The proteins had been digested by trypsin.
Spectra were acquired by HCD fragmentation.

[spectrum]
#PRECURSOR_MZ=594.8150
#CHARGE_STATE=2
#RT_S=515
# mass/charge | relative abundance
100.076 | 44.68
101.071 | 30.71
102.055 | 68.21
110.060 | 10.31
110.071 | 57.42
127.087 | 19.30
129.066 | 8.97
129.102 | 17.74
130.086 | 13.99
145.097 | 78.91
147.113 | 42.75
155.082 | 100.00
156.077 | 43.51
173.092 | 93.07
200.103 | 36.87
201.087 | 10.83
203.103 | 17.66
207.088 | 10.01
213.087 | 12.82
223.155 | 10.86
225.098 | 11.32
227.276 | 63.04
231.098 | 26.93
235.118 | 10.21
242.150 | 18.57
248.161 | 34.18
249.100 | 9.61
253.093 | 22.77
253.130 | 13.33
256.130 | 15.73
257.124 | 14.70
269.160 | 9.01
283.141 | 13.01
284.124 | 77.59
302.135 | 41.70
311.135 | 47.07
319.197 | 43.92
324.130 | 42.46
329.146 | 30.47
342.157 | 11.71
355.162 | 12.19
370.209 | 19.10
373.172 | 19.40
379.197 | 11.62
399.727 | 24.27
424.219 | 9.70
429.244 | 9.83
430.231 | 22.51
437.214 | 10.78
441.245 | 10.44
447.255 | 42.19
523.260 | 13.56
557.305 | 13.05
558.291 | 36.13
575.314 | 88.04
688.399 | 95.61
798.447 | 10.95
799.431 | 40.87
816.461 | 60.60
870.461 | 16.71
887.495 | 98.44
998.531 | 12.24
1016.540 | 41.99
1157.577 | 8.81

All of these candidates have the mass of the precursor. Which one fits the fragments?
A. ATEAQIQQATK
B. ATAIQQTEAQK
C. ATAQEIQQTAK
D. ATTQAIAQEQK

A; ATEAQIQQATK. Matched ions (b and y): 12 for A, 3 for B, 7 for C and 3 for D.

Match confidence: near certain
Annotated peaks:
ion	m/z
imm(Q)	101.071
imm(E)	102.055
y1-H2O	129.102
y1-NH3	130.086
a2	145.097
y1	147.113
b2-H2O	155.082
b2	173.092
int AQ	200.103
int EA	201.087
int TE-CO	203.103
int TE-H2O	213.087
int TE	231.098
int QI	242.150
y2	248.161
int QQ	257.124
b3-H2O	284.124
b3	302.135
int EAQ-H2O	311.135
y3	319.197
int EAQ	329.146
b4-H2O	355.162
int QIQ	370.209
b4	373.172
y7-H2O++	399.727
y4-H2O	429.244
y4-NH3	430.231
int AQIQ	441.245
y4	447.255
y5-H2O	557.305
y5-NH3	558.291
y5	575.314
y6	688.399
y7-H2O	798.447
y7-NH3	799.431
y7	816.461
y8-NH3	870.461
y8	887.495
y9-H2O	998.531
y9	1016.540